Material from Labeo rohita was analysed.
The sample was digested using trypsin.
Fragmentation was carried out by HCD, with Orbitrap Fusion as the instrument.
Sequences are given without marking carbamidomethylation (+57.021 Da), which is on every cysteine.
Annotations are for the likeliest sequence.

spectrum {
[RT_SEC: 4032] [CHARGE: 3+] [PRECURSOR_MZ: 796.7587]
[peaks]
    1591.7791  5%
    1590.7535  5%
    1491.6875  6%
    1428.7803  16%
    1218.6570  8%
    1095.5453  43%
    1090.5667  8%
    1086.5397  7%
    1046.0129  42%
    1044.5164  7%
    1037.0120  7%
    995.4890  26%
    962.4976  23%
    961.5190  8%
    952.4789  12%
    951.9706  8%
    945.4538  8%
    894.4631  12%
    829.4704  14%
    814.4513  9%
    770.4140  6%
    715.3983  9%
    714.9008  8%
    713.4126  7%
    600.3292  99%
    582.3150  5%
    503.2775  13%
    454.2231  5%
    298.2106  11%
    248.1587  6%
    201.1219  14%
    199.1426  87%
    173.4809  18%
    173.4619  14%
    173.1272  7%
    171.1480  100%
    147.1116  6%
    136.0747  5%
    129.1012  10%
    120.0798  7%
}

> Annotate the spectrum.
147.1116: y1 +K
248.1587: y2 +T
503.2775: y5 +PSA
600.3292: y6 +P
713.4126: y7 +L
814.4513: y8 +T
961.5190: y9 +F
1090.5667: y10 +E
1218.6570: y11 +K
1428.7803: y13 +PI
714.9008: y13++
894.4631: y16++ +TEE
951.9706: y17++ +D
995.4890: y18++ +S
1046.0129: y19++ +T
1095.5453: y20++ +V
199.1426: b2 +VV
298.2106: b3 +V
129.1012: y1-H2O
582.3150: y6-H2O
770.4140: y14-H2O++
1037.0120: y19-H2O++
1086.5397: y20-H2O++
171.1480: a2
173.1272: VT-CO internal
201.1219: VT internal
454.2231: PPSAT internal
120.0798: immonium F
715.3983: y13++ isotope
952.4789: y17++ isotope

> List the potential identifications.
#1 VVVTSDTEEPIKEFTLPPSATK (confidence 99%)

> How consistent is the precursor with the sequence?
Calculated m/z 796.7563 implies an error of +3.0 ppm.

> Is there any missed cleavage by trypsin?
Missed after K12; count 1.

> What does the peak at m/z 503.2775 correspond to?
The peak at m/z 503.2775 is y5: the last 5 residues (PSATK), charge 1+.